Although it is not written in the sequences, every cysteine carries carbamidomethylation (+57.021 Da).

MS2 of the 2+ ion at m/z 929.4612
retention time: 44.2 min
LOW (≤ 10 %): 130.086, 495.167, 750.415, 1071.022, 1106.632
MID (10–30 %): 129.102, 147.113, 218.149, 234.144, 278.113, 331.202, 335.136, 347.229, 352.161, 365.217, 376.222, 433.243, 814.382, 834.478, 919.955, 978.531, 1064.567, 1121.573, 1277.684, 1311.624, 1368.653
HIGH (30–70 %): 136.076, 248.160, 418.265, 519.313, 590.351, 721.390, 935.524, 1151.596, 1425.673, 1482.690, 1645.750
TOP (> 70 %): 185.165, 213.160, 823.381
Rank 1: IVYGGGCSETLMATAVTK
How sure: near certain
Formula: C79H132N20O27S2
Monoisotopic mass: 1856.9012 Da
Explained intensity: 85%
Cleavages seen: 16 of 17
Protein: T-complex protein 1 subunit beta (PSYICH_LOCUS1455, A0A9P0G3Q7)
Protein positions: 405-422
Taxon: Psylliodes chrysocephalus
Peak annotations:
y1-H2O: 129.102
y1-NH3: 130.086
imm(Y): 136.076
y1: 147.113
a2: 185.165
b2: 213.160
y2: 248.160
internal YGG: 278.113
internal YGGG: 335.136
y3: 347.229
b3: 376.222
y4: 418.265
b4: 433.243
y5: 519.313
y6: 590.351
y7: 721.390
y16-H2O^2: 814.382
y16^2: 823.381
y8: 834.478
y9: 935.524
y10: 1064.567
y11: 1151.596
y12: 1311.624
y13: 1368.653
y14: 1425.673
y15: 1482.690
y16: 1645.750

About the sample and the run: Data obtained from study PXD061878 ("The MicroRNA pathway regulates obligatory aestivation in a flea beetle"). The sample derives from Psylliodes chrysocephalus. The sample was digested using trypsin. MS instrument: Q Exactive | fragmentation: HCD.